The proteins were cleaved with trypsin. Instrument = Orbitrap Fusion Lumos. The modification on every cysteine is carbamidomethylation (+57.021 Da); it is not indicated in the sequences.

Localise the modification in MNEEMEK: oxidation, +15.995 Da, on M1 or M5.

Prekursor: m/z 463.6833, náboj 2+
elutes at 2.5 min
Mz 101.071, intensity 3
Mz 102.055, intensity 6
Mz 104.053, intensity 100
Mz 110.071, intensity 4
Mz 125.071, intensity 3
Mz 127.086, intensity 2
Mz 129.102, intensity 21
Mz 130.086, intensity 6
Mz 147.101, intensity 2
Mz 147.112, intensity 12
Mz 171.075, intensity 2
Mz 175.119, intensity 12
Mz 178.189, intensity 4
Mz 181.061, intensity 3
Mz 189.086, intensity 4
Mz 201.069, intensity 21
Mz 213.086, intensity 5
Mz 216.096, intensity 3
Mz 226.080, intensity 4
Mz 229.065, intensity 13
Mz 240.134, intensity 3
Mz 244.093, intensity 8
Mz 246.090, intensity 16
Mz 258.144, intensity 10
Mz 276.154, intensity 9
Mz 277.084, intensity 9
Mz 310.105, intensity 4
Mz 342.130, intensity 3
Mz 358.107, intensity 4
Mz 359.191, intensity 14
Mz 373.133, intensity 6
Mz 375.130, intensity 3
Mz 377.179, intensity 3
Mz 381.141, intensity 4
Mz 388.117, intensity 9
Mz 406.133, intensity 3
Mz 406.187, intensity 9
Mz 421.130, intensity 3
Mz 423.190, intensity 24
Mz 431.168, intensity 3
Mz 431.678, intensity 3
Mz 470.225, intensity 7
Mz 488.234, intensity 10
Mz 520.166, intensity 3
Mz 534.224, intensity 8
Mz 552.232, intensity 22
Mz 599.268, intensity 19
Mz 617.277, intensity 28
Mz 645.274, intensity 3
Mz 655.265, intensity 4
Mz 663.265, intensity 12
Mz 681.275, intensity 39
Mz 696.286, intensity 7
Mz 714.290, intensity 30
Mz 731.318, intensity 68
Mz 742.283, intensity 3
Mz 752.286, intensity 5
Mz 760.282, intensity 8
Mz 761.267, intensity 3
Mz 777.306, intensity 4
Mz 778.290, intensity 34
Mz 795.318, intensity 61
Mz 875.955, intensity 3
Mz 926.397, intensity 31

M5 carries the modification: MNEEM[+15.9949]EK. y3 at 423.190, y5 at 681.275 and y6 at 795.318 will fit M5 but will not fit M1.

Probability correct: 99%
Peak annotations:
mz,ion
147.112,y1
276.154,y2
423.190,y3
552.232,y4
681.275,y5
795.318,y6
246.090,b2
375.130,b3
129.102,y1-H2O
130.086,y1-NH3
258.144,y2-H2O
359.191,y3-CH4SO
488.234,y4-CH4SO
534.224,y4-H2O
617.277,y5-CH4SO
663.265,y5-H2O
731.318,y6-CH4SO
777.306,y6-H2O
778.290,y6-NH3
229.065,b2-NH3
358.107,b3-NH3
216.096,int(NE-CO)
226.080,int(NE-H2O)
244.093,int(NE)
277.084,int(EM[+15.9949])
373.133,int(NEE)
520.166,int(NEEM[+15.9949])
102.055,imm E
104.053,imm M